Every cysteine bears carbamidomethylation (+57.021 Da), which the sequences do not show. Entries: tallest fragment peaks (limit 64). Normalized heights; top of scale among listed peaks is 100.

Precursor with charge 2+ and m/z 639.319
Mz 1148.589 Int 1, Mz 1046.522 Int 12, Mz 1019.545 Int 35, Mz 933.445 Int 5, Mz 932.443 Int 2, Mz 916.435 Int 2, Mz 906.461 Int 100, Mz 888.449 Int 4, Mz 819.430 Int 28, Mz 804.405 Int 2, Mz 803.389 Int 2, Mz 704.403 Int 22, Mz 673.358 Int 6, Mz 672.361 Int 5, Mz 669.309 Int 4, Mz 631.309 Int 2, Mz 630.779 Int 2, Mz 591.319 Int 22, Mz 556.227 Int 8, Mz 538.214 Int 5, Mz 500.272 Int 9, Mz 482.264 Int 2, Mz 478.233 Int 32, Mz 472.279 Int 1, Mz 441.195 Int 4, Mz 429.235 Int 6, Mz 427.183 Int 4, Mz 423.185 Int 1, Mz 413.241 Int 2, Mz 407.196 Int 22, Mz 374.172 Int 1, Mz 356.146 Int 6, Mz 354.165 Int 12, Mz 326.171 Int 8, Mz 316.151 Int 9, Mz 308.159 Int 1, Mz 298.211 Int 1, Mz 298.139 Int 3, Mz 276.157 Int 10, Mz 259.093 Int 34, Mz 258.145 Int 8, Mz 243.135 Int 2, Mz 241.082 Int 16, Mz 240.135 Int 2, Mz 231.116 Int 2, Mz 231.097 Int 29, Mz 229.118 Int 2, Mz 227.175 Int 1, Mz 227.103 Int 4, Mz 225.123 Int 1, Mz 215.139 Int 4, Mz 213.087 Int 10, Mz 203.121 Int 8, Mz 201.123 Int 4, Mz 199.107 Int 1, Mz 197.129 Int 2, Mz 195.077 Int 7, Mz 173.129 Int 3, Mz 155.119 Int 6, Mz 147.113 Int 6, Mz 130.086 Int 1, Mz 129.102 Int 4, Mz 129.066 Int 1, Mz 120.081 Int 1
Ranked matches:
- EEISDLLAMEK (0.99)
PTMs: none
Calculated mass: 1276.6221 Da
Intensity explained: 79%
Backbone bonds with an ion: 10 of 10
Protein match: Delta-1-pyrroline-5-carboxylate synthase-like (LOC113505779, A0A7E5WU82)
Position in protein: 371-381
Measured neutral mass: 1276.623 Da
Order taken from the database: none
Fragment ions:
ion	m/z
y1-H2O	129.102
y1-NH3	130.086
y1	147.113
IS-CO internal	173.129
IS internal	201.123
EI-CO internal	215.139
EI-H2O internal	225.123
LL internal	227.175
DL internal	229.118
a2	231.097
b2-H2O	241.082
EI internal	243.135
y2-H2O	258.145
b2	259.093
y2	276.157
ISD-H2O internal	298.139
LLA internal	298.211
ISD internal	316.151
b3-H2O	354.165
y3	407.196
DLLA internal	413.241
ISDL internal	429.235
b4-H2O	441.195
y4	478.233
b5-H2O	556.227
y5	591.319
b6-H2O	669.309
y6	704.403
y7	819.430
y8-H2O	888.449
y8	906.461
y9	1019.545
y10	1148.589

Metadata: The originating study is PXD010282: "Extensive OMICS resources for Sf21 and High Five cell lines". Species listed for the study: Spodoptera frugiperda and Trichoplusia ni. Sample conditions: strain: High Five; material: cells; extract: tryptic peptides, high pH reversed-phase prefractionated; method: MaxQuant Andromeda peak list, HCD FTMS. Digested with trypsin. Note that fragments of known charge are reported as if singly charged.